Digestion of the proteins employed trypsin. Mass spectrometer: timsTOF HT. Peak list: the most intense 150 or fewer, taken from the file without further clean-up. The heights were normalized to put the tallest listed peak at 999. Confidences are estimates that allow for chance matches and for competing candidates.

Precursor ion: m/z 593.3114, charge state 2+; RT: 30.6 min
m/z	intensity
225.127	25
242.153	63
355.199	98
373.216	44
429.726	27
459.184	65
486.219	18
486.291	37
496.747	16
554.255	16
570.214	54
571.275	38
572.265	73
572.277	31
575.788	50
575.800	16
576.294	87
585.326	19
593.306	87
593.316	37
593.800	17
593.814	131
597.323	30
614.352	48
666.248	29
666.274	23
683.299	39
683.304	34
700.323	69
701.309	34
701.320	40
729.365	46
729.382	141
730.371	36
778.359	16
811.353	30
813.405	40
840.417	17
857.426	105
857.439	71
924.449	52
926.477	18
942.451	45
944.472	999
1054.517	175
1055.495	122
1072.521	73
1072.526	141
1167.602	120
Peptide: unknown
Observed mass: 1184.608 Da